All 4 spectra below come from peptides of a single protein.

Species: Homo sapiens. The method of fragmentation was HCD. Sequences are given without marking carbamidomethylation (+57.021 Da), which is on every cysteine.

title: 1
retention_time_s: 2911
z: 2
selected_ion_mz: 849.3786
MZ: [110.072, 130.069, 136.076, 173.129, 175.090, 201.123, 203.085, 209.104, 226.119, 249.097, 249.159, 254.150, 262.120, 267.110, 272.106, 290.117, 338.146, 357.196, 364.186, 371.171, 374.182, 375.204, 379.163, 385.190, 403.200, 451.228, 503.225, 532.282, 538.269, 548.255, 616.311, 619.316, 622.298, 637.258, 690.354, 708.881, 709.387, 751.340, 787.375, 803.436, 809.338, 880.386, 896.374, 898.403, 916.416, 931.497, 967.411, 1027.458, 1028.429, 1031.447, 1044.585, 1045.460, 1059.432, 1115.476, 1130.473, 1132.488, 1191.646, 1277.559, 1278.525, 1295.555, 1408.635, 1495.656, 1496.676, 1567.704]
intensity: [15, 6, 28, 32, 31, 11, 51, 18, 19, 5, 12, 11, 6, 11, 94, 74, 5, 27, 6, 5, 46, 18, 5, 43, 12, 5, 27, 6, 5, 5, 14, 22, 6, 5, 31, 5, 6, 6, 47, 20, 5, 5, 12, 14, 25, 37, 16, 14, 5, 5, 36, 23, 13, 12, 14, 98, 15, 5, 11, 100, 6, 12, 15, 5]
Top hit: MASIYSEEGNIEHAF (99%)
Interpreted peaks:
110.07  H immonium
136.08  Y immonium
173.13  internal SI-CO
175.09  a2
201.12  internal SI
203.09  b2
209.10  internal HA
249.10  internal EH-H2O
262.12  a3
267.11  internal EH
272.11  b3-H2O
290.12  b3
338.15  internal EHA
364.19  internal SIY
374.18  y3
375.20  a4
385.19  b4-H2O
403.20  b4
451.23  internal IEHA
503.23  y4
548.26  b5-H2O
616.31  y5
787.38  y7
898.40  y8-H2O
916.42  y8
1027.46  y9-H2O
1028.43  y9-NH3
1045.46  y9
1132.49  y10
1278.53  y11-NH3
1295.56  y11
1408.64  y12
1495.66  y13

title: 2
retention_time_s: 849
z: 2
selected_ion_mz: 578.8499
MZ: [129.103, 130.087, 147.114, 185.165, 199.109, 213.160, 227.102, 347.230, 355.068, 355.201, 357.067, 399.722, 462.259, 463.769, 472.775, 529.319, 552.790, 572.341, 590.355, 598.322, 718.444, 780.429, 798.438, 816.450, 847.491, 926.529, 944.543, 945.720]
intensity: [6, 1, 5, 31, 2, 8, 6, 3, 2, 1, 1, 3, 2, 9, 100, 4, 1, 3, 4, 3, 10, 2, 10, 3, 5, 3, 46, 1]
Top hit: VIPEKKDTVK (99%)
Interpreted peaks:
129.10  y1-H2O
130.09  y1-NH3
147.11  y1
185.17  a2
199.11  internal PE-CO
213.16  b2
227.10  internal PE
347.23  y3
355.20  internal PEK
462.26  y4
463.77  y8-H2O 2+
472.78  y8 2+
529.32  y9 2+
572.34  y5-H2O
590.36  y5
598.32  internal PEKKD
718.44  y6
847.49  y7
926.53  y8-H2O
944.54  y8

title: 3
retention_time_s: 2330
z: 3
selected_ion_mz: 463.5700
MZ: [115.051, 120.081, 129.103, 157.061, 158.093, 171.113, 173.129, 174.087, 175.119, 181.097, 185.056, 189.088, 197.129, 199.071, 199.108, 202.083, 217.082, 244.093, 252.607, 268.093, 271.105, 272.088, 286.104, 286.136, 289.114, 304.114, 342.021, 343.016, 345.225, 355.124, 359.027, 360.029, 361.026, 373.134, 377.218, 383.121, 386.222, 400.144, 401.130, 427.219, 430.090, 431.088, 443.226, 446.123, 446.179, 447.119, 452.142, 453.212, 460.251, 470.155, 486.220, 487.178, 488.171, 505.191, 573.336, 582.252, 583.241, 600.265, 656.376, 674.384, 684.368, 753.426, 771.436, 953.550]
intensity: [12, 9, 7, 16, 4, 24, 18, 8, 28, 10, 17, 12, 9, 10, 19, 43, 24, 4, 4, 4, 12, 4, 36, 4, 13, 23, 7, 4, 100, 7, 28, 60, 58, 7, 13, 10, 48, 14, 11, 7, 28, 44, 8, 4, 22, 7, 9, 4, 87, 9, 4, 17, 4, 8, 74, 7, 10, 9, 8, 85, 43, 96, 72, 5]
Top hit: SNSESIPTIDGLR (90%)
Interpreted peaks:
158.09  y1-NH3
171.11  internal GL
174.09  a2
175.12  y1
181.10  internal PT-H2O
185.06  b2-NH3
189.09  internal SE-CO
199.07  internal SE-H2O
199.11  internal PT
202.08  b2
217.08  internal SE
271.11  b3-H2O
272.09  b3-NH3
286.10  internal SES-H2O
289.11  b3
304.11  internal SES
345.23  y3
377.22  y7-H2O 2+
386.22  y7 2+
400.14  b4-H2O
401.13  b4-NH3
427.22  internal ESIP
443.23  y4-NH3
460.25  y4
487.18  b5-H2O
505.19  b5
573.34  y5
600.27  b6-H2O
656.38  y6-H2O
674.38  y6
753.43  y7-H2O
771.44  y7
953.55  y9-H2O

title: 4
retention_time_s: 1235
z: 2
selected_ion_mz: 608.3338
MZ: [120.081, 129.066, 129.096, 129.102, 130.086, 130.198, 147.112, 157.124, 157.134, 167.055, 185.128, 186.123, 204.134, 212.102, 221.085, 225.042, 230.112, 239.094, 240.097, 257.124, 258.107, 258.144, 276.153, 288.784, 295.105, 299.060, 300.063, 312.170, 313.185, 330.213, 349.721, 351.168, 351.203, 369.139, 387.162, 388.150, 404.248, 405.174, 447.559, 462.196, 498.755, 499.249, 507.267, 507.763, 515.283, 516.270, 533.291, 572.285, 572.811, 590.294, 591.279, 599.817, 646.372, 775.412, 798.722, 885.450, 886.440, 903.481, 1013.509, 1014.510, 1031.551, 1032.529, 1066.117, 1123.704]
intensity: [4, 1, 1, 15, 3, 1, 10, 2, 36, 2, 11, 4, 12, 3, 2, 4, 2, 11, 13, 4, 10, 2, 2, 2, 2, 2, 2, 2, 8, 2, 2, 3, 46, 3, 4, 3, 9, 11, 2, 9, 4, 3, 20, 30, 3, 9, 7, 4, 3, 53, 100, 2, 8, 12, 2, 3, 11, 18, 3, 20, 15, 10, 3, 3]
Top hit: AIQQELEKEK (99%)
Interpreted peaks:
129.10  y1-H2O
130.09  y1-NH3
147.11  y1
157.13  a2
185.13  b2
258.14  y2-H2O
276.15  y2
313.19  b3
404.25  y3
499.25  internal IQQE
507.27  y8-H2O 2+
507.76  y8-NH3 2+
515.28  y4-H2O
516.27  y8 2+
533.29  y4
572.81  y9 2+
599.82  parent-NH3 2+
646.37  y5
775.41  y6
886.44  y7-NH3
903.48  y7
1013.51  y8-H2O
1014.51  y8-NH3

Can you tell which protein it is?
STAM-binding protein (STAMBP, O95630).

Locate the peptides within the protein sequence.
MASIYSEEGNIEHAF (46-60), VIPEKKDTVK (84-93), AIQQELEKEK (137-146), SNSESIPTIDGLR (243-255).

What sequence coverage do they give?
Coverage: 48 of 424 residues, 11%.